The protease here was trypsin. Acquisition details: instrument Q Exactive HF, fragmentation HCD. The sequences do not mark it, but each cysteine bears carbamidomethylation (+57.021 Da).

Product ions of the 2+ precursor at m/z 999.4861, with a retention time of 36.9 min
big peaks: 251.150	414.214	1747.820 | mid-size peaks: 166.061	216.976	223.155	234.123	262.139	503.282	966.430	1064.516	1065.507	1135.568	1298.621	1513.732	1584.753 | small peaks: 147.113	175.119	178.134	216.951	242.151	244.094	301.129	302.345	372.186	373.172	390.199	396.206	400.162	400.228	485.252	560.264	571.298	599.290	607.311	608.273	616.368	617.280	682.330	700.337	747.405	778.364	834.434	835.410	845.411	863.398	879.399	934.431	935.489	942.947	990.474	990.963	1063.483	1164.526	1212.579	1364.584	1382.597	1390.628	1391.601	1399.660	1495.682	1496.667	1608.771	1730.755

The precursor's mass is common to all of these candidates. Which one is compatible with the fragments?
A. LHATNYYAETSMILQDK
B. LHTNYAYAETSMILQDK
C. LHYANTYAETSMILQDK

Which one? C, LHYANTYAETSMILQDK.

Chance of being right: 99%
Fragment matches: 147.113 [y1], 223.155 [a2], 242.151 [int. LQ], 244.094 [int. QD], 251.150 [b2], 262.139 [y2], 301.129 [int. HY], 372.186 [y3-18], 373.172 [y3-17], 390.199 [y3], 396.206 [b3-18], 414.214 [b3], 485.252 [b4], 503.282 [y4], 571.298 [a5], 599.290 [b5], 616.368 [y5], 617.280 [b11-18^2], 682.330 [b6-18], 700.337 [b6], 747.405 [y6], 834.434 [y7], 835.410 [a7], 845.411 [b7-18], 863.398 [b7], 934.431 [b8], 935.489 [y8], 942.947 [y16^2], 990.474 [precursor-18^2], 990.963 [precursor-17^2], 1063.483 [b9], 1064.516 [y9], 1135.568 [y10], 1164.526 [b10], 1298.621 [y11], 1364.584 [b12-18], 1382.597 [b12], 1399.660 [y12], 1495.682 [b13], 1496.667 [y13-17], 1513.732 [y13], 1584.753 [y14], 1608.771 [b14], 1747.820 [y15]